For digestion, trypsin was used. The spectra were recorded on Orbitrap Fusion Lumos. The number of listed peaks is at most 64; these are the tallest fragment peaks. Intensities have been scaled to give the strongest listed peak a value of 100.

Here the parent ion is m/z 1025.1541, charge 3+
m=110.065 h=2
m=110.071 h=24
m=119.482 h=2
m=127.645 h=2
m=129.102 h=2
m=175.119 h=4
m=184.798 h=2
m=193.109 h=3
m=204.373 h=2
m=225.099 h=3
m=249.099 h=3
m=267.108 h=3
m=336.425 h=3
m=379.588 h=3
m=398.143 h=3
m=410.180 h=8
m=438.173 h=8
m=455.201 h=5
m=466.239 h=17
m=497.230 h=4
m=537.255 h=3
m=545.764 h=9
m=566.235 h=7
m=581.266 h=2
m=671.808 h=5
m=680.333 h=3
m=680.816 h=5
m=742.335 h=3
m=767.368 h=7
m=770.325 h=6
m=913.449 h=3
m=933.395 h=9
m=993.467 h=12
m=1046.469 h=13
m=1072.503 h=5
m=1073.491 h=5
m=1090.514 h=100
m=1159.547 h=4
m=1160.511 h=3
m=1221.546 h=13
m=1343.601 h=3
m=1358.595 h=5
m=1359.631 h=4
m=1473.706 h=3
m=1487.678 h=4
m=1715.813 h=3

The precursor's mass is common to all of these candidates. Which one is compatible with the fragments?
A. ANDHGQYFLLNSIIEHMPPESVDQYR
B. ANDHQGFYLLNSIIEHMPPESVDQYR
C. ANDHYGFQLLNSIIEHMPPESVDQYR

B
Series b and y, matched ions: 19 for A, 21 for B and 19 for C.

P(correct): 99%
Interpreted peaks: 110.071 [immonium H], 175.119 [y1], 249.099 [int. EH-H2O], 267.108 [int. EH], 410.180 [a4], 438.173 [b4], 466.239 [y3], 497.230 [y8^2], 537.255 [y9-NH3^2], 545.764 [y9^2], 566.235 [b5], 581.266 [y4], 671.808 [b12-H2O^2], 680.333 [y5], 680.816 [b12^2], 767.368 [y6], 770.325 [b7], 933.395 [b8], 993.467 [y8], 1046.469 [b9], 1072.503 [y9-H2O], 1073.491 [y9-NH3], 1090.514 [y9], 1159.547 [b10], 1221.546 [y10], 1343.601 [b12-NH3], 1358.595 [y11], 1359.631 [b24-H2O^2], 1473.706 [b13], 1487.678 [y12], 1715.813 [b15]